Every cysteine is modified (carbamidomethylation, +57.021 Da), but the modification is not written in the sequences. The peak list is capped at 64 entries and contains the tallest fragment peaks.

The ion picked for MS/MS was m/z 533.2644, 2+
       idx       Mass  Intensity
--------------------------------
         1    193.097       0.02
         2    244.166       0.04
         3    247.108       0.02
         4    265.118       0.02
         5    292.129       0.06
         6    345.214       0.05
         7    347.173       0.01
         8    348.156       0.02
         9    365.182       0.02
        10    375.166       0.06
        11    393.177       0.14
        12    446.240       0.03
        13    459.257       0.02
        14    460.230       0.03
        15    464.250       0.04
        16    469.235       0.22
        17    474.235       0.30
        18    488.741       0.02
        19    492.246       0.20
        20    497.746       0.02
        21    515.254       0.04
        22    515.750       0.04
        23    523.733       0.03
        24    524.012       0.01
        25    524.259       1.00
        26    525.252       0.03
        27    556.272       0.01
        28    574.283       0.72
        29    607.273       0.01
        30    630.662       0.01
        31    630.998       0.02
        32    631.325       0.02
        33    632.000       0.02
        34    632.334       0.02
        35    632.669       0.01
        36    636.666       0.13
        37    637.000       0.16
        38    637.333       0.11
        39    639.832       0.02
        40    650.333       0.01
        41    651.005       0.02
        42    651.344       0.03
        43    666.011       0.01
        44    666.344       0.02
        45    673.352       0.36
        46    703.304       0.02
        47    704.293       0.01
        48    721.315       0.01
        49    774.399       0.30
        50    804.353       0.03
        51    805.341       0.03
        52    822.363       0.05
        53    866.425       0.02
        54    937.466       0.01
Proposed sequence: AGYTVN[+0.9840]NTPK
Conf.: confident, 98%
Runners-up: none found
PTMs: deamidation on N6
Molecular formula: C46H72N12O17
Calculated monoisotopic mass: 1064.5138 Da
Mass error: +0.4 ppm
Bond coverage: 8 of 9
Protein match: Staphylococcal secretory antigen ssaA2 (ssaA2, Q99RX4)
Taxon: Staphylococcus aureus
Neutral mass: 1064.514 Da
What each peak is:
244.166	y2
247.108	YT-H2O internal
265.118	YT internal
292.129	b3
345.214	y3
365.182	a4
375.166	b4-H2O
393.177	b4
459.257	y4
460.230	y8-H2O²⁺
464.250	a5
469.235	y8²⁺
474.235	b5-H2O
488.741	y9-H2O²⁺
492.246	b5
497.746	y9²⁺
524.259	prec-H2O²⁺
556.272	y5-H2O
574.283	y5
607.273	b6
673.352	y6
703.304	b7-H2O
704.293	b7-NH3
721.315	b7
774.399	y7
804.353	b8-H2O
805.341	b8-NH3
822.363	b8
937.466	y8

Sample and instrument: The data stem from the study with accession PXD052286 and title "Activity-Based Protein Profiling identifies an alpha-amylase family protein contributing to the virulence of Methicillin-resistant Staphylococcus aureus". The sample was prepared from Staphylococcus aureus. The sample: strain: USA300 JE2; material: cells; medium: tryptic soy agar with 100 mM MgCl2; time: 24 h growth; extract: streptavidin enrichment of probe-labelled proteins. Enzymatic digestion was performed using trypsin. Data were collected with CID fragmentation on LTQ Orbitrap.